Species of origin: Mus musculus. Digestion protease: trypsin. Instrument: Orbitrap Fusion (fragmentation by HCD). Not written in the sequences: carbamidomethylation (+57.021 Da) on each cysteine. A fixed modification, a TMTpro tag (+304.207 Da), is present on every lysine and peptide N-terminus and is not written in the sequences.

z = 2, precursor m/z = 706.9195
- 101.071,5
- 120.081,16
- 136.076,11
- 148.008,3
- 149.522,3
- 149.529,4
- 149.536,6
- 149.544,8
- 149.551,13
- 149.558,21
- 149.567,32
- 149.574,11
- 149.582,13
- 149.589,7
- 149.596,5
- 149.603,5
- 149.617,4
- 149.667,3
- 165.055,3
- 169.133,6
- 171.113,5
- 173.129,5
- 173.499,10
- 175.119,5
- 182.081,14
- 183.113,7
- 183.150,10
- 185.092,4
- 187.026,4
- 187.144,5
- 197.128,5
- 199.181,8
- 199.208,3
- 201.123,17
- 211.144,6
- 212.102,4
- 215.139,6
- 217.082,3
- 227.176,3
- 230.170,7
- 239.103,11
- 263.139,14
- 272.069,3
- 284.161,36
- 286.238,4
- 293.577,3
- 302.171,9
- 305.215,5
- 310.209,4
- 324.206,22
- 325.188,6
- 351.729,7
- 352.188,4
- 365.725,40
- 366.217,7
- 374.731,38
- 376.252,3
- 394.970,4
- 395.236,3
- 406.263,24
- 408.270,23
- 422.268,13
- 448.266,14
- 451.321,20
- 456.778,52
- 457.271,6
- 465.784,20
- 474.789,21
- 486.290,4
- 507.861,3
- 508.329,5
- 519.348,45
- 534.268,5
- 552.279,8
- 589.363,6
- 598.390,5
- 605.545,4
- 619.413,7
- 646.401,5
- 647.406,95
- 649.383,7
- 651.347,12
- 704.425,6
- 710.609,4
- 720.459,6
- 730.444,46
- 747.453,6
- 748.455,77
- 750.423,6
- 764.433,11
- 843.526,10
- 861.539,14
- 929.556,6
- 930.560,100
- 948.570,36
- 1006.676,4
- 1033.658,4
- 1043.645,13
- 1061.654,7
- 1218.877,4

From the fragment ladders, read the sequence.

The precursor at m/z 706.9195, charge 2+, has a neutral mass of 1411.824 Da.

The y-ion series, read from the C-terminus, with a start of 19.018 (water plus a proton):
y1 182.081: +163.063 = Y
y2 239.103: +57.022 = G
y3 352.188: +113.085 = L/I
MH+ exceeds the last y ion by 1060.64, corresponding to a stretch of undetermined residues

Beginning at a proton (1.007), read the b ions from the N-terminus:
b1 406.263: +405.256 = T with the terminal +304.21
b2 519.348: +113.085 = L/I
b3 647.406: +128.058 = Q
b4 748.455: +101.049 = T
b5 861.539: +113.084 = L/I
b6 948.570: +87.031 = S
b7 1061.654: +113.084 = L/I
The last b ion falls 333.17 short of MH+ minus water, which corresponds to a gap that could be F + W

Result: TLQTISLLGY, 1411.825 Da (calculated). Caveat: nothing in these steps tells L from I.

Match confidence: 99%
Matched peaks:
- imm(Q), 101.071
- imm(Y), 136.076
- y1, 182.081
- y2, 239.103
- int. TIS-H2O, 284.161
- int. TIS, 302.171
- intact tag, 305.215
- y3, 352.188
- b1, 406.263
- b2, 519.348
- a3, 619.413
- b3, 647.406
- a4, 720.459
- b4-H2O, 730.444
- b4, 748.455
- b5-H2O, 843.526
- b5, 861.539
- b6-H2O, 930.560
- b6, 948.570
- a7, 1033.658
- b7-H2O, 1043.645
- b7, 1061.654